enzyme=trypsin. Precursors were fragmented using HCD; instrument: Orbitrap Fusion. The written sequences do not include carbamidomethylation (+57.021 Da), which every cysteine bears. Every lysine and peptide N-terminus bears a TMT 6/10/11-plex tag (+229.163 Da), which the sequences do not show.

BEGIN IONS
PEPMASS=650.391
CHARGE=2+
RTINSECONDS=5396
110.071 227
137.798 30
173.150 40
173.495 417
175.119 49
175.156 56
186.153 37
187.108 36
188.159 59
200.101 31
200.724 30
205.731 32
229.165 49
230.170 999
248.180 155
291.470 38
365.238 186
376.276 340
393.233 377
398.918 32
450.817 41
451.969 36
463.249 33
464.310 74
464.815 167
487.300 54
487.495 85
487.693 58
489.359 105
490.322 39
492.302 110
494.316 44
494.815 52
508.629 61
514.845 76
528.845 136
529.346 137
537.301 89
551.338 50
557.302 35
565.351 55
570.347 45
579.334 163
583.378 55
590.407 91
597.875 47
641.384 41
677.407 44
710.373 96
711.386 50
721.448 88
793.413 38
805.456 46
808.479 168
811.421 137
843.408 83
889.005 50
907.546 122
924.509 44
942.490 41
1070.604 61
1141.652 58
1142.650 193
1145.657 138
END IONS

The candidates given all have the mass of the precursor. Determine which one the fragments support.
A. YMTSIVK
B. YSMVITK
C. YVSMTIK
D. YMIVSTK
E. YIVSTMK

Best fit: C
b and y ions matched in the spectrum: 4 for A, 6 for B, 12 for C, 4 for D and 4 for E.

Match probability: 99%
Ions assigned: {"tag ion": 230.170, "a1": 365.238, "y1": 376.276, "b1": 393.233, "a2": 464.310, "y2": 489.359, "b2": 492.302, "a3": 551.338, "b3": 579.334, "y3": 590.407, "precursor-H2O++": 641.384, "b4": 710.373, "y4": 721.448, "b5-H2O": 793.413, "y5": 808.479, "b5": 811.421, "y6": 907.546, "b6": 924.509}